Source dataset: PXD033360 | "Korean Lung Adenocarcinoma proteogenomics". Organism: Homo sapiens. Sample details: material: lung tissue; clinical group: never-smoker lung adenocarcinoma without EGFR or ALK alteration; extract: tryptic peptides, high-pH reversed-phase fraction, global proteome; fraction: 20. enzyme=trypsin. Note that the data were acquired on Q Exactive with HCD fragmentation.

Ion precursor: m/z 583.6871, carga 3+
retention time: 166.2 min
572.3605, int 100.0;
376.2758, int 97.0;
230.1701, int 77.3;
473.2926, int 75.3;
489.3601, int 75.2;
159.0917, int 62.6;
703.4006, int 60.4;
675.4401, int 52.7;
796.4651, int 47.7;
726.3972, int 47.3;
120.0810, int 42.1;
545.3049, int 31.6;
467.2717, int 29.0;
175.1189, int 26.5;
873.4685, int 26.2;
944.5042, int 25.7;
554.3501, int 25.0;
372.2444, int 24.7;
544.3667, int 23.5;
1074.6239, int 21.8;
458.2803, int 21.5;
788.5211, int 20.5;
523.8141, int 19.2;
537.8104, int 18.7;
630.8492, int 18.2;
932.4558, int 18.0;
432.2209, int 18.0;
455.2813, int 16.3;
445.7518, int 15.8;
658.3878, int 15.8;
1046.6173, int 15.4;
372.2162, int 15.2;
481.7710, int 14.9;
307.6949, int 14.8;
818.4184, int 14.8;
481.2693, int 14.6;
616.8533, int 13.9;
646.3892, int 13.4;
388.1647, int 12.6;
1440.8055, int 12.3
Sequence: [+229.1629]-IDREFALWLK[+229.1629]
Probability: 0.99
PTMs: a TMT 6/10/11-plex tag on the N-terminus and a TMT 6/10/11-plex tag on K10; Chemical formula: C78[13C]8H135N17[15N]2O19; Theoretical neutral mass: 1748.0391 Da; Mass error: +0.2 ppm; Explained intensity: 55%; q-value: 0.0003; Protein's organism: Homo sapiens; Order not shown by the fragments: I1-D2
Labelled peaks: {"y1": 376.2758, "y2": 489.3601, "y3": 675.4401, "y4": 788.5211, "y8(2+)": 646.3892, "b2": 458.2803, "b3(2+)": 307.6949, "b4(2+)": 372.2162, "b5(2+)": 445.7518, "b6(2+)": 481.2693, "b7": 1074.6239, "b7(2+)": 537.8104, "b8(2+)": 630.8492, "b4-NH3": 726.3972, "b5-NH3": 873.4685, "b6-NH3": 944.5042, "a7": 1046.6173, "imm. F": 120.0810, "imm. W": 159.0917, "cleaved tag": 230.1701, "b6(2+) M+1": 481.7710}
Likely co-fragmented peptide: [+229.1629]-AATVMINC[+57.0215]LLQER, 3+, precursor 583.32. Ions: y1 175.1189, b2 372.2444, y3 432.2209, b3 473.2926, y4 545.3049, b4 572.3605, y5 658.3878, b5 703.4006, y6 818.4184, y7 932.4558